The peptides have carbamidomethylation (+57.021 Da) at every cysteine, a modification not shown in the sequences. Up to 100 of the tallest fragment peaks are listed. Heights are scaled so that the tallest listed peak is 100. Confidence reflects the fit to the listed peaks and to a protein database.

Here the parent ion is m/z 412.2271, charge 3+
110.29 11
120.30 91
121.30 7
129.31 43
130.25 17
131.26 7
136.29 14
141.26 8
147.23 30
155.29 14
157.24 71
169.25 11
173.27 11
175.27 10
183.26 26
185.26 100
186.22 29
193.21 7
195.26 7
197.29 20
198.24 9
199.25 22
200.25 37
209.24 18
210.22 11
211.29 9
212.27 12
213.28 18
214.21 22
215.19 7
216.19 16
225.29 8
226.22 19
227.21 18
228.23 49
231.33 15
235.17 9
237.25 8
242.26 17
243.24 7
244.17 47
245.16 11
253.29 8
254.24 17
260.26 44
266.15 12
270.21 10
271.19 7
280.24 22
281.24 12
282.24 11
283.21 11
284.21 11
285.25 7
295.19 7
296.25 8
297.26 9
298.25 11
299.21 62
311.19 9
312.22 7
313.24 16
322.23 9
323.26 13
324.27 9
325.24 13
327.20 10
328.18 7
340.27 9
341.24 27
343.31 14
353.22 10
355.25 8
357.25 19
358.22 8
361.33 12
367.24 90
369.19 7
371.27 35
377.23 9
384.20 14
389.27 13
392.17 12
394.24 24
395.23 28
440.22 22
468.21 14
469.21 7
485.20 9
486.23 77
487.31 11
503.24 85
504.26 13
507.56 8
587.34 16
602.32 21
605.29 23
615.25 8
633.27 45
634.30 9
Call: KIEDFVNELK
Confidence: confident, 99%
Modifications: none
Formula: C56H91N13O18
Monoisotopic mass: 1233.6605 Da
Mass error: -0.8 ppm
Matched intensity: 26%
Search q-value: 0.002
Protein: Putative radical SAM superfamily protein 2 (SPN3US_0164, G5DEQ7)
Position in protein: 41-50
Organism: Salmonella phage
Precursor neutral mass: 1233.659 Da
Stretches of unproven order: K1-E3
Assignments: {"120.30": "imm F", "147.23": "y1", "195.26": "y3(2+)", "214.21": "a2", "242.26": "b2 or y2-H2O", "260.26": "y2", "371.27": "b3", "389.27": "y3", "486.23": "b4", "487.31": "b4 isotope", "503.24": "y4", "504.26": "y4 isotope", "602.32": "y5", "633.27": "b5", "634.30": "b5 isotope"}

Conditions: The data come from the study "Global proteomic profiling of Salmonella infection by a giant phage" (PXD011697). The sample was sourced from Salmonella phage SPN3US. Recorded for this sample: material: cells; medium: M9CA medium with glucose. Peptides were generated by digestion with trypsin. Data acquired on Orbitrap Fusion Lumos. Expect fragment mass errors of up to 0.5 m/z.